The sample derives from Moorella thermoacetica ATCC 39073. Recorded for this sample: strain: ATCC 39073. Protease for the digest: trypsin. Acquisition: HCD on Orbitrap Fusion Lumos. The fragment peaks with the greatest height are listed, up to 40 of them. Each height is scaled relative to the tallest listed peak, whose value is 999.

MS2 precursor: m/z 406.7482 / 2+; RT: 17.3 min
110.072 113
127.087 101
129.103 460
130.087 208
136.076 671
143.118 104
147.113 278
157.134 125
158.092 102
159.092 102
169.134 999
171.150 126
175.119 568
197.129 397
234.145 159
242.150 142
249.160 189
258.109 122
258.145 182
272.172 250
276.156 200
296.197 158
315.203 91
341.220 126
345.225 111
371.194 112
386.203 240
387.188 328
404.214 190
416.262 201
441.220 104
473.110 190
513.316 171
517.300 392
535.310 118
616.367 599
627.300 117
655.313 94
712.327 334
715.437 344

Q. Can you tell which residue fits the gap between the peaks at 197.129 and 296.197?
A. Gap 99.068: valine (V), residue mass 99.068.

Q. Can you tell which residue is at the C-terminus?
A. Lysine, K.

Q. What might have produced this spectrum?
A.
* PVVLQEK	99%

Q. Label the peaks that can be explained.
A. a2 (169.134), y5 (616.367), y1-18 (129.103), b2 (197.129), y4 (517.300), y6 (715.437), y3-17 (387.188), y1 (147.113), y3-18 (386.203), y1-17 (130.087), y2 (276.156), y3 (404.214), y2-18 (258.145), b3 (296.197), internal-LQ (242.150), internal-VLQ (341.220), internal-QE (258.109), internal-LQE (371.194)

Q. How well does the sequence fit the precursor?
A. The calculated m/z comes out at 406.7475, for an error of +1.8 ppm.

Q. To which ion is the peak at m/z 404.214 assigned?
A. m/z 404.214, ion y3, the last 3 residues (QEK), charge 1+.

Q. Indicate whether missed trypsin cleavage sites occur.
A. No, none.

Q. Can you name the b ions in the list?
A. b2 and b3.